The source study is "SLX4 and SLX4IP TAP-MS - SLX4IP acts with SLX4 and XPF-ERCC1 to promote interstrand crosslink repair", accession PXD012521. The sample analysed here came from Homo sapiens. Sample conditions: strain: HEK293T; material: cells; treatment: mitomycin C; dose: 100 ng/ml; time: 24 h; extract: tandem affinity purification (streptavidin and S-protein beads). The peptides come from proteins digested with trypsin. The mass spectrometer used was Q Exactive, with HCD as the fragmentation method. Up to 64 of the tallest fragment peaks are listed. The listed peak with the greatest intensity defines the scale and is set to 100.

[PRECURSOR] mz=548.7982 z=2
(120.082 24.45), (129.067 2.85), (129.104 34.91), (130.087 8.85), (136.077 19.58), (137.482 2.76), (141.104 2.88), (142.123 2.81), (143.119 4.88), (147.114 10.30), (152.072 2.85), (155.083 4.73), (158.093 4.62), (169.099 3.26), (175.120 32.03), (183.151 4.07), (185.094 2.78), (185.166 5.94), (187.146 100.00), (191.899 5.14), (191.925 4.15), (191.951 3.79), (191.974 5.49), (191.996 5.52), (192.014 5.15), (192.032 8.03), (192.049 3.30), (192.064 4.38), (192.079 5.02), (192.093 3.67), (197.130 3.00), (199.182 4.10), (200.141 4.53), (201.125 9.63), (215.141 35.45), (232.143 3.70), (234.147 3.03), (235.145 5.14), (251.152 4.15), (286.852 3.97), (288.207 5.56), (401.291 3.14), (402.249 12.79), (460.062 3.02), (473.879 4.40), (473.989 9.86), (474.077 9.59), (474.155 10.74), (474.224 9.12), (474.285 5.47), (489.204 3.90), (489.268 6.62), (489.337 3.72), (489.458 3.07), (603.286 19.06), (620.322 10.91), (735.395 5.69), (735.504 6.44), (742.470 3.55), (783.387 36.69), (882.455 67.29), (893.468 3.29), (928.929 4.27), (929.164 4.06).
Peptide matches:
* TIVYW[+31.9898]GIGR (90%)
Modifications: dioxidation on W5; Theoretical neutral mass: 1095.5713 Da; Error: +9.6 ppm; Share of listed intensity explained: 50%; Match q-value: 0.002; Protein: DNA mismatch repair protein Msh6 (MSH6, P52701); Taxon: Homo sapiens; Neutral mass: 1095.582 Da; Order not fixed by the main ion series: T1-I2, G6-I7
What each peak is: 136.08: Imm-Y, 158.09: y1-NH3, 175.12: y1, 187.15: a2, 197.13: b2-H2O, 215.14: b2, 232.14: y2, 402.25: y4, 620.32: y5, 783.39: y6, 882.46: y7